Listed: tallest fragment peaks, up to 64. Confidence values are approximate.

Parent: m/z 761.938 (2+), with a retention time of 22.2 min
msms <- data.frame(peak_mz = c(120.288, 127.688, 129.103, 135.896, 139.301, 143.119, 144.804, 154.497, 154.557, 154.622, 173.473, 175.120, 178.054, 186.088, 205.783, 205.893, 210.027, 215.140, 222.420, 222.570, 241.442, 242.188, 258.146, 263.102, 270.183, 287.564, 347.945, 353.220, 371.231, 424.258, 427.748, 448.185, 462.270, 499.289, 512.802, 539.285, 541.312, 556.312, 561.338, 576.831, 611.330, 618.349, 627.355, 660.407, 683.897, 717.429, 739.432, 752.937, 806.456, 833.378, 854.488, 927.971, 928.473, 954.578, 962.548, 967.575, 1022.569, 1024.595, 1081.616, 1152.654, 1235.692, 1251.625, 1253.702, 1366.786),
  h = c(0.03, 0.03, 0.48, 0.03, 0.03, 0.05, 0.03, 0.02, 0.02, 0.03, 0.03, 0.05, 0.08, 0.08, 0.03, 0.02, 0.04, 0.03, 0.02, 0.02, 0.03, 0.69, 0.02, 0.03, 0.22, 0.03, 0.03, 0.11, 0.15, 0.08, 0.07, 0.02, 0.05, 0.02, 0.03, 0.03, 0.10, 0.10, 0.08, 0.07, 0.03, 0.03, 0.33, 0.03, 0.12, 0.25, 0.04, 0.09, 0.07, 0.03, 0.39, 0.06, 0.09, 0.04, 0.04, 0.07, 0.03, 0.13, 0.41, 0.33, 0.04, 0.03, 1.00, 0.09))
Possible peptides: {"[+57.0215]-VITAGGIHGVVTSVR": "65%"}
Matched peaks:
| m/z | ion |
|---|---|
| 129.103 | a1+ |
| 175.120 | y1+ |
| 186.088 | internal-AGG |
| 215.140 | internal-IT |
| 242.188 | a2+ |
| 270.183 | b2+ |
| 353.220 | b3-H2O+ |
| 371.231 | b3+ |
| 424.258 | b4-H2O+ |
| 427.748 | y8++ |
| 462.270 | y4+ |
| 499.289 | b5+ |
| 512.802 | y10++ |
| 541.312 | y11++ |
| 556.312 | b6+ |
| 561.338 | y5+ |
| 576.831 | y12++ |
| 618.349 | y13-H2O++ |
| 627.355 | y13++ |
| 660.407 | y6+ |
| 683.897 | y14++ |
| 717.429 | y7+ |
| 752.937 | precursor-H2O++ |
| 806.456 | b8+ |
| 854.488 | y8+ |
| 962.548 | b10+ |
| 967.575 | y9+ |
| 1024.595 | y10+ |
| 1081.616 | y11+ |
| 1152.654 | y12+ |
| 1235.692 | y13-H2O+ |
| 1253.702 | y13+ |
| 1366.786 | y14+ |

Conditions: Organism of origin: Candidatus Kuenenia stuttgartensis. The proteins had been digested by trypsin. Acquisition: HCD on Orbitrap Fusion.